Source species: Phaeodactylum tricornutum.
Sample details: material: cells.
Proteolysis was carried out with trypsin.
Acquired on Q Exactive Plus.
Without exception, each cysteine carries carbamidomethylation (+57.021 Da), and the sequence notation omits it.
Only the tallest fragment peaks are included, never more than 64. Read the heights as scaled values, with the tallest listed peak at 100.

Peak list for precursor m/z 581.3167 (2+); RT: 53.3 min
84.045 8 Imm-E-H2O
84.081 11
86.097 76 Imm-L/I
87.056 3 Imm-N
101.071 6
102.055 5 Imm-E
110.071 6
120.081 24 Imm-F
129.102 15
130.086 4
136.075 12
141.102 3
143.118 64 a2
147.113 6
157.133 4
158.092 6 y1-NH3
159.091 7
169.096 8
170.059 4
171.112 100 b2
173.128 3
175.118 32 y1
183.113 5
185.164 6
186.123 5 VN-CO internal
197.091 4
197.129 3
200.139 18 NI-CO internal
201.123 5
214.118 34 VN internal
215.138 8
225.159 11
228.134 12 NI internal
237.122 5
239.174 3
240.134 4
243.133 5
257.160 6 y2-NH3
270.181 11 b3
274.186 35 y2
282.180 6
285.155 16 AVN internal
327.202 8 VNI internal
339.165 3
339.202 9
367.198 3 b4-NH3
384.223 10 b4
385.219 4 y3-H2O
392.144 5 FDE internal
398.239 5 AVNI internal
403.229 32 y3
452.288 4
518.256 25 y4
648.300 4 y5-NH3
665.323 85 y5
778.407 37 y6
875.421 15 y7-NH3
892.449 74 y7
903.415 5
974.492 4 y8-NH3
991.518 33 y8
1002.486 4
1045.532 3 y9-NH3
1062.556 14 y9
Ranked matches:
#1 VAVNIFDEVR	near certain
Modifications: none
Error: -0.1 ppm
Explained intensity: 82%
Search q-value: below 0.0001
Source protein: C2 domain-containing protein (PTTT1_LOCUS25733, A0A8J9SN20)
Protein positions: 24-33
Taxon: Phaeodactylum tricornutum
Observed mass: 1160.619 Da
Stretches of unproven order: none